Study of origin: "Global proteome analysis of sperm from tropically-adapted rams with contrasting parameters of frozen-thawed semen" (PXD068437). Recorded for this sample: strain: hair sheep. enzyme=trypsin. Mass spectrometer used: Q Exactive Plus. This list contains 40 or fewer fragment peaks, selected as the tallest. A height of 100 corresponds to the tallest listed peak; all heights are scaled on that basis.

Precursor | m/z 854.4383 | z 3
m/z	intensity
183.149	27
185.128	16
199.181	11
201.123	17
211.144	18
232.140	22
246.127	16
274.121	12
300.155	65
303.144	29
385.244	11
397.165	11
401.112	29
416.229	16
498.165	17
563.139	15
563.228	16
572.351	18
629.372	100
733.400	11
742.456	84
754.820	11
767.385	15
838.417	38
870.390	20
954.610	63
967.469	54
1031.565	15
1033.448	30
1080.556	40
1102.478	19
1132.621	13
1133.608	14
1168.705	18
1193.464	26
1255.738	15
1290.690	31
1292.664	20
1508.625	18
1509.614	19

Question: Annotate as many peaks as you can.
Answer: 232.14 (y2), 572.35 (y5), 629.37 (y6), 742.46 (y7), 954.61 (y9), 1168.71 (y11), 1255.74 (y12), 397.17 (b3), 870.39 (b7), 1033.45 (b8), 1508.63 (b12), 754.82 (b12^2), 201.12 (internal IS), 246.13 (internal C[Carbamidomethyl]I-CO), 274.12 (internal C[Carbamidomethyl]I)

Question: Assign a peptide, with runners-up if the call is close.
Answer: MQHPQTFYC[Carbamidomethyl]ISDVVIIGNILGR
Probability correct: 0.99
Next best: none close